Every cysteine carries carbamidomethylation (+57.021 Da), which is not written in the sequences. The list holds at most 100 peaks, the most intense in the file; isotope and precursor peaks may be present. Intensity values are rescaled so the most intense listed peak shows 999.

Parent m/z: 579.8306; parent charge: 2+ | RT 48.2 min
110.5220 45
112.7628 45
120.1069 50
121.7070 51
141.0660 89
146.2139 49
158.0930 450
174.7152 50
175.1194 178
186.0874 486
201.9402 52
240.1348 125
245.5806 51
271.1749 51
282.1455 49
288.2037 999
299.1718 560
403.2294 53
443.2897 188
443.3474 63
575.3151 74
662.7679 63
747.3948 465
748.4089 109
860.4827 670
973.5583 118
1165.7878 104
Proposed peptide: NALLTATADLR (prob. 99%)
Molecular formula: C49H87N15O17
Bond coverage: 7 of 10
Protein: Uncharacterized protein (HMPREF9195_01223, A0AA87NUK7)
Order not fixed by the main ion series: N1-A2, T5-A6, T7-A8
Ions assigned: y2 288.2037; y8 860.4827; b3 299.1718; b2 186.0874; y7 747.3948; a2 158.0930; y1 175.1194; y9 973.5583; y5 575.3151; y3 403.2294; a3 271.1749; b3-NH3 282.1455

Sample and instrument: Conditions of this sample: material: cell pellet. Enzyme used for proteolysis: trypsin. Run on Q Exactive.